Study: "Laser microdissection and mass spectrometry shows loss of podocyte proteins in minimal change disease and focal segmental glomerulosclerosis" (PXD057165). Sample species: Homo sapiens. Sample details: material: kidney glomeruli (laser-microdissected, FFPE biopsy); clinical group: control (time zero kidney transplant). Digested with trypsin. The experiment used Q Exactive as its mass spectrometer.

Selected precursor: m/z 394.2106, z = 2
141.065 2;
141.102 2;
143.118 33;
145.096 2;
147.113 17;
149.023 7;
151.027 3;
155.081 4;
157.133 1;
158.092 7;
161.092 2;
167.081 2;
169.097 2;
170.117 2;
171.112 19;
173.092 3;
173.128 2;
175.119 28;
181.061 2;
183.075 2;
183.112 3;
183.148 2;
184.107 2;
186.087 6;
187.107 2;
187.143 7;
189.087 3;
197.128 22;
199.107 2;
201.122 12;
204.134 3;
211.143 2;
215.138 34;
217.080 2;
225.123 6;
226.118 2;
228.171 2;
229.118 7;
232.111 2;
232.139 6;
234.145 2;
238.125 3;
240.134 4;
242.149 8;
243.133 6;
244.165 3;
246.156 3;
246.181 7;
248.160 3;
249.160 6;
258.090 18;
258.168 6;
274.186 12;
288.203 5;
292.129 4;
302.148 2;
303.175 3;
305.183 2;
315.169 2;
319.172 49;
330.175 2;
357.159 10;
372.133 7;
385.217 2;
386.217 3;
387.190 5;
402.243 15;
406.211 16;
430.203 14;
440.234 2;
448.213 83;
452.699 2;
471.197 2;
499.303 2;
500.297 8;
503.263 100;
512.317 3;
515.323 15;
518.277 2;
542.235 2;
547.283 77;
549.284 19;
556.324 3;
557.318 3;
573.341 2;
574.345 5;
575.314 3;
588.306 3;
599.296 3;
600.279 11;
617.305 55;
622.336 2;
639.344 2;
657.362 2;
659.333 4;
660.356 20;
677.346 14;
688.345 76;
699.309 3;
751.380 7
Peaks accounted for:
m/z 147.113: y1
m/z 246.181: y2
m/z 406.211: y3
m/z 503.263: y4
m/z 617.305: y5
m/z 688.345: y6
m/z 171.112: b2
m/z 542.235: b5
m/z 228.171: y2-H2O
m/z 600.279: y5-NH3
m/z 143.118: a2
m/z 357.159: int PC(+57.02)V
m/z 372.133: int NPC(+57.02)
m/z 471.197: int NPC(+57.02)V
Likeliest peptide: VANPC(+57.02)VK
Probability: 0.99
Calculated mass: 786.4058 Da
Mass error: +1.1 ppm
Explained intensity: 35%
Bond coverage: 6 of 6
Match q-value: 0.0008
Protein match: Antithrombin-III (SERPINC1, P01008)
Organism: Homo sapiens
Precursor neutral mass: 786.407 Da
Residues the ladder does not order: none